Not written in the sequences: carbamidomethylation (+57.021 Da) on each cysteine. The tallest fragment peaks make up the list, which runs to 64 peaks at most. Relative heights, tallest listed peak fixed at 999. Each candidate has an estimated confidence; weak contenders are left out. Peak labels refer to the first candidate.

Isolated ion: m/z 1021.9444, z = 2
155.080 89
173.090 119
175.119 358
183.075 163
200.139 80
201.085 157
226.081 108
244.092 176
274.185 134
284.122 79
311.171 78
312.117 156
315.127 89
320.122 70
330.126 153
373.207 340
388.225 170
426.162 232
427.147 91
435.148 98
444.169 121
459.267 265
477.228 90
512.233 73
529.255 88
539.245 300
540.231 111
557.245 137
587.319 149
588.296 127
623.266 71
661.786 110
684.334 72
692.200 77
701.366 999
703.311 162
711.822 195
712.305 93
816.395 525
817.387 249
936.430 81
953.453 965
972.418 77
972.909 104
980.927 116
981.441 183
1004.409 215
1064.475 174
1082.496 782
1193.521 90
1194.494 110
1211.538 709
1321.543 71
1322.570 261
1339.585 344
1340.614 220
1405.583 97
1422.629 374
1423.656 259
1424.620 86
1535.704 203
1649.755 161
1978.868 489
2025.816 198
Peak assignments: y1 +R (175.119), y2 +V (274.185), y3 +N (388.225), y4 +A (459.267), y5 +Q (587.319), y6 +N (701.366), y7 +D (816.395), y8 +H (953.453), y8^2+ (477.228), y9 +E (1082.496), y10 +E (1211.538), y11 +Q (1339.585), b2 +EA (201.085), b3 +E (330.126), b4 +N (444.169), b5 +L (557.245), y6-NH3 (684.334), y8-NH3 (936.430), y9-H2O (1064.475), y10-H2O (1193.521), y10-NH3 (1194.494), y11-NH3 (1322.570), y11-NH3^2+ (661.786), y12-CH4SO (1422.629), y13-CH4SO (1535.704), y14-CH4SO (1649.755), b2-H2O (183.075), b3-H2O (312.117), b4-H2O (426.162), b4-NH3 (427.147), b5-H2O (539.245), b5-NH3 (540.231), a2 (173.090), a5 (529.255), internal-EN-H2O (226.081), internal-EN (244.092), internal-AEN (315.127)
Suggested sequence: EAENLM[Oxidation]QEEHDNQANVR
Confidence: 99%
Cleavages seen: 15 of 16; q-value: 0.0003; Residues whose order the peaks leave open: E1-A2

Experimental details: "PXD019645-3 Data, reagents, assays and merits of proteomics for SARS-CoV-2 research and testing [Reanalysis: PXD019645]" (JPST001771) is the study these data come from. The peptides come from proteins digested with trypsin. Run on Orbitrap Fusion Lumos.